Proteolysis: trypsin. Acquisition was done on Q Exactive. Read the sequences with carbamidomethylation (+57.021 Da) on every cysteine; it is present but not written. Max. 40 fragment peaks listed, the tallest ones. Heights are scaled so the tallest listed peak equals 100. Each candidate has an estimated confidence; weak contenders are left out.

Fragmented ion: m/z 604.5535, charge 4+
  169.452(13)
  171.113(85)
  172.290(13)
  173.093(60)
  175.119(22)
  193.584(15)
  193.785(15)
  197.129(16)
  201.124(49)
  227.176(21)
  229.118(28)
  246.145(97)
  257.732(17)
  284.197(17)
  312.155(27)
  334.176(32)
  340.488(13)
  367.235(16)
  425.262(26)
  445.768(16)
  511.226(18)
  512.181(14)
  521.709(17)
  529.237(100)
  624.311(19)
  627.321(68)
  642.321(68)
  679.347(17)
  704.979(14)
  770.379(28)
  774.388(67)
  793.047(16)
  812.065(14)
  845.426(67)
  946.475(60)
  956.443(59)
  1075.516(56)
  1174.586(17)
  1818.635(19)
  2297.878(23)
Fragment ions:
m/z 529.237: b4
m/z 171.113: AV internal
m/z 627.321: y5
m/z 642.321: b5
m/z 774.388: y6
m/z 845.426: y7
m/z 173.093: TA internal
m/z 946.475: y8
m/z 956.443: b8
m/z 1075.516: y9
m/z 201.124: DL-CO internal
m/z 770.379: b6
m/z 229.118: DL internal
m/z 425.262: y3
m/z 175.119: y1
m/z 624.311: b5-H2O
m/z 511.226: b4-H2O
m/z 1174.586: y10
Best match: ERDQLQADLTAVETAFSDLHR
Posterior probability: 0.99
Modified residues: none
Theoretical neutral mass: 2414.1826 Da
Cleavages seen: 12 of 20
Precursor neutral mass: 2414.185 Da